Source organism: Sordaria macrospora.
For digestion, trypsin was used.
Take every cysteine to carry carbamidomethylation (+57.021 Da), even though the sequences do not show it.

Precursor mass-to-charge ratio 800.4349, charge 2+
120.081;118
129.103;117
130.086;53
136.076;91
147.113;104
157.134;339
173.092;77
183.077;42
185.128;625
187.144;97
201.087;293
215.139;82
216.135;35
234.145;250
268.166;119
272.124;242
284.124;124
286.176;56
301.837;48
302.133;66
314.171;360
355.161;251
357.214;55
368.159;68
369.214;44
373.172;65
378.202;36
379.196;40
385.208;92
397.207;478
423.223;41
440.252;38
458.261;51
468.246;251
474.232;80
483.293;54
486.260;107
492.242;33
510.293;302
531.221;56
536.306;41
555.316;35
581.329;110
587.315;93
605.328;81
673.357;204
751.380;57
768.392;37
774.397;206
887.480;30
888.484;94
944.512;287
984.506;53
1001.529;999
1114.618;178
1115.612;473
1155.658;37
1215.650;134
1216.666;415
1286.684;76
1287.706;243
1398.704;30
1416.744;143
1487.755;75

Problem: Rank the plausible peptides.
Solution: IAEATLGGLTYLYSK, probability 99%

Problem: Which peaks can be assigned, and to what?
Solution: 1001.529: y(9) | 185.128: b(2) | 397.207: y(3) | 314.171: b(3) | 157.134: a(2) | 510.293: y(4) | 201.087: internal AE | 944.512: y(8) | 468.246: b(5)-H2O | 234.145: y(2) | 272.124: internal AEA | 774.397: y(6) | 673.357: y(5) | 1114.618: y(10) | 1215.650: y(11) | 284.124: internal EAT-H2O | 129.103: y(1)-H2O | 581.329: b(6)-H2O | 486.260: b(5) | 147.113: y(1) | 187.144: internal TL-CO | 385.208: b(4) | 136.076: imm. Y | 215.139: internal TL | 173.092: internal AT | 1286.684: y(12) | 302.133: internal EAT | 373.172: internal AEAT | 286.176: a(3) | 357.214: a(4) | 984.506: y(9)-NH3 | 130.086: y(1)-NH3 | 458.261: a(5) | 183.077: internal AE-H2O | 379.196: y(3)-H2O | 378.202: internal LTY | 216.135: y(2)-H2O | 887.480: y(7) | 1398.704: y(13)-NH3